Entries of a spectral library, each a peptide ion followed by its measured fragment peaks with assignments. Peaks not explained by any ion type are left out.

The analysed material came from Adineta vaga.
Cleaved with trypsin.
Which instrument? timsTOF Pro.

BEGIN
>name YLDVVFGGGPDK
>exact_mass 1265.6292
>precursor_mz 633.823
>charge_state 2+
- 229.12	0.021 int. LD
- 249.16	0.171 a2
- 277.16	0.097 b2
- 314.17	0.036 int. DVV
- 328.19	0.028 int. LDV
- 359.19	0.060 y3
- 392.18	0.445 b3
- 416.22	0.067 y4
- 427.26	0.025 int. LDVV
- 463.26	0.160 a4
- 473.24	0.103 y5
- 491.25	0.138 b4
- 530.26	0.386 y6
- 562.32	0.044 a5
- 590.32	0.045 b5
- 659.32	0.026 y7-H2O
- 677.33	0.937 y7
- 758.39	0.032 y8-H2O
- 776.40	0.903 y8
- 875.46	0.416 y9
- 972.48	0.037 y10-H2O
- 990.49	1.000 y10
- 1103.57	0.069 y11
END
Confidence: very high